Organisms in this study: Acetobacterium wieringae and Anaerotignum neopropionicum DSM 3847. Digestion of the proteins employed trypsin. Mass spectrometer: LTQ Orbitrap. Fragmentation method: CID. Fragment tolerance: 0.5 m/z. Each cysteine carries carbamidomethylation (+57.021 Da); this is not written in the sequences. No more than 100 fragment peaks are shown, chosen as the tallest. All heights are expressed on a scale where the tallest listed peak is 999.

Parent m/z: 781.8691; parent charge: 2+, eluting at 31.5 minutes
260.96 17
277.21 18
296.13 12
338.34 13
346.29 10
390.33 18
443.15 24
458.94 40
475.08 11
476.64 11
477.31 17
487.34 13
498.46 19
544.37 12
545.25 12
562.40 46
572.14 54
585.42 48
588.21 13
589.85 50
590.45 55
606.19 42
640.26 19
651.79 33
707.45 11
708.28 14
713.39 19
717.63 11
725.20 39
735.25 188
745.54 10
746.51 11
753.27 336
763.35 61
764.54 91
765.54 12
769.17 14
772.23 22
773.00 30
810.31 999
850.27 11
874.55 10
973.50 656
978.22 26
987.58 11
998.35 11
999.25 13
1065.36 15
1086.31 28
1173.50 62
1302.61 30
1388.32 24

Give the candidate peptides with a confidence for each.
IFESLYPQSCYR (99%)

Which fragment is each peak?
585.42 y4; 810.31 y6; 973.50 y7; 1086.31 y8; 1173.50 y9; 1302.61 y10; 651.79 y10++; 590.45 b5; 753.27 b6; 978.22 b8; 572.14 b5-H2O; 735.25 b6-H2O; 562.40 a5; 773.00 precursor-H2O++

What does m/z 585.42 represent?
Peak m/z 585.42 -> y4: the last 4 residues (SCYR), charge 1+.

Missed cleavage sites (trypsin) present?
Count: 0.